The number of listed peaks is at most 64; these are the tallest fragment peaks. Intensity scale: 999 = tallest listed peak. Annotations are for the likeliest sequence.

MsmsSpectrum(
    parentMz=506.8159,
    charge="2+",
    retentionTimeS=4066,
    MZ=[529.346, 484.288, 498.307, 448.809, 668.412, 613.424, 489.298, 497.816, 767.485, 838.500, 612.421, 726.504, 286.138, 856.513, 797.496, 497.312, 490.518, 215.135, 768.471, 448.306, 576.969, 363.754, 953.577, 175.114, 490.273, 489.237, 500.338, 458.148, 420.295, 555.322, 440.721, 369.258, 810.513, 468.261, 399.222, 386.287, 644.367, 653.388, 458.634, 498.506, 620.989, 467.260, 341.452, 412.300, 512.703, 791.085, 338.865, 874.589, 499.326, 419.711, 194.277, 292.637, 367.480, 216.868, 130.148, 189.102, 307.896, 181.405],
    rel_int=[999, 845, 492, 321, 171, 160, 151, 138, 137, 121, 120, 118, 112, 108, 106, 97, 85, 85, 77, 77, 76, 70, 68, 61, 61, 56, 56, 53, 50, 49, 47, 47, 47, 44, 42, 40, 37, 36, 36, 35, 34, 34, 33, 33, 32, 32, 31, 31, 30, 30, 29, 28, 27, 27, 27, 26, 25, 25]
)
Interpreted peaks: {"529.346": "y5", "644.367": "y6", "856.513": "y8", "369.258": "b3", "484.288": "b4", "555.322": "b5", "668.412": "b6", "767.485": "b7", "838.500": "b8", "467.260": "b4-NH3", "810.513": "a8", "497.816": "precursor-H2O^2", "498.307": "precursor-NH3^2", "399.222": "internal VLDA"}
Proposed peptide: RVLDALVAR [near certain]
Chemical formula: C44H81N15O12; Mass error: -1.6 ppm; Explained intensity: 54%; Bond coverage: 7 of 8; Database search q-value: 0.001; From protein: Trafficking protein particle complex subunit 5 (TRAPPC5, Q8IUR0); Precursor neutral mass: 1011.617 Da; Residues whose order the peaks leave open: V2-L3

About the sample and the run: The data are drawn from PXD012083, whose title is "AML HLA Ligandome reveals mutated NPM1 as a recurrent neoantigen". The sample was prepared from Homo sapiens. Sample details: material: peripheral blood mononuclear cells; clinical group: acute myeloid leukemia; extract: HLA-bound peptides (immunoprecipitation). There was no protease digestion in this experiment. Fragmentation mode: CID.